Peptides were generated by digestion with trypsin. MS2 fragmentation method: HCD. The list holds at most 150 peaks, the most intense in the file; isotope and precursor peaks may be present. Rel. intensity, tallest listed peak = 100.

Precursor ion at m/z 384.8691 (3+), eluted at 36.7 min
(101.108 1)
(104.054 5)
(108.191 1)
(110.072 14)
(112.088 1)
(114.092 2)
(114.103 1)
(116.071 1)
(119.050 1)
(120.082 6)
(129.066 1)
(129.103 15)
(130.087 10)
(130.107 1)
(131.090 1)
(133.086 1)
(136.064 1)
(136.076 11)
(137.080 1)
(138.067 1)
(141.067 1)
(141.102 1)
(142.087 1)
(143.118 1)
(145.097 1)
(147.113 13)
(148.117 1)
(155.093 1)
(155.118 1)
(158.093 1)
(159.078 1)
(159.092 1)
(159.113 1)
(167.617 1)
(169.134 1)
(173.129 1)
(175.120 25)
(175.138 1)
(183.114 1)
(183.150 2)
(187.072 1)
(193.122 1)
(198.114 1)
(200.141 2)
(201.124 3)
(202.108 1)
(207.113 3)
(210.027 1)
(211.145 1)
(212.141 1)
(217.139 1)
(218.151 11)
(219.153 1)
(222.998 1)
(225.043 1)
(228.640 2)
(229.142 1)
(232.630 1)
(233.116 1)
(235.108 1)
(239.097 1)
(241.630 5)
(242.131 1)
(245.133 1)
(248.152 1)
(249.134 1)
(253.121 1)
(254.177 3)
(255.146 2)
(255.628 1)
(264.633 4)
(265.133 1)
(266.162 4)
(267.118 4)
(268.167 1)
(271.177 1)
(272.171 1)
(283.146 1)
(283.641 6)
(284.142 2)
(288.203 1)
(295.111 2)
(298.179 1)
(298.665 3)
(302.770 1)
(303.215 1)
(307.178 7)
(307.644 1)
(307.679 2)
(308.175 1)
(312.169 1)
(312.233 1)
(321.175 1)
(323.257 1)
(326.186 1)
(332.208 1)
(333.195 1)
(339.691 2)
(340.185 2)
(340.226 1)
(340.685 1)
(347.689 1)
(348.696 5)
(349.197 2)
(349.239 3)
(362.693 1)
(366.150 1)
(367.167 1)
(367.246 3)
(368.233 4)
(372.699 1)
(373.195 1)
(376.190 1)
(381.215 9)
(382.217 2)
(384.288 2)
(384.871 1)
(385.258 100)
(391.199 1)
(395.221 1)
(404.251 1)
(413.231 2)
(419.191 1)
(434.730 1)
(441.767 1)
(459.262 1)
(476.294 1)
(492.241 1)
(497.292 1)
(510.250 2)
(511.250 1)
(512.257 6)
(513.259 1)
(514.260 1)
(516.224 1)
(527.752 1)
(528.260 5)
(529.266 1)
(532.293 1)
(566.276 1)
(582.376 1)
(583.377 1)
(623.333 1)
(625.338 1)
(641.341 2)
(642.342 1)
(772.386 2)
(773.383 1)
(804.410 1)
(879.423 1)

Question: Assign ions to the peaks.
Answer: 101.11 (imm(K)), 104.05 (imm(M)), 110.07 (imm(H)), 120.08 (imm(F)), 129.10 (y1-H2O), 130.09 (y1-NH3), 130.11 (y1-H2O M+1), 131.09 (y1-NH3 M+1), 136.08 (imm(Y)), 137.08 (imm(Y) M+1), 147.11 (y1), 148.12 (y1 M+1), 198.11 (b3-H2O²⁺), 200.14 (y2-H2O), 201.12 (y2-NH3), 207.11 (YA-CO internal), 217.14 (LM-CO internal), 218.15 (y2), 219.15 (y2 M+1), 235.11 (YA internal), 245.13 (LM internal), 248.15 (b2-H2O), 249.13 (b2-NH3), 255.63 (b4-H2O²⁺), 264.63 (b4²⁺), 265.13 (b4²⁺ M+1), 266.16 (b2), 267.12 (MY-CO internal), 295.11 (MY internal), 312.17 (b5-H2O²⁺), 321.18 (b5²⁺), 366.15 (MYA internal), 376.19 (FDL internal), 381.22 (y3), 382.22 (y3 M+1), 384.87 (parent³⁺), 391.20 (KFD internal), 395.22 (b3-H2O), 413.23 (b3), 510.25 (b4-H2O), 511.25 (b4-H2O M+1), 512.26 (y4), 513.26 (y4 M+1), 514.26 (y4 M+2), 528.26 (b4), 529.27 (b4 M+1), 623.33 (b5-H2O), 625.34 (y5), 641.34 (b5), 642.34 (b5 M+1), 772.39 (b6), 773.38 (b6 M+1)

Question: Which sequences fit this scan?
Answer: HKFDLMYAK
P(correct): 0.99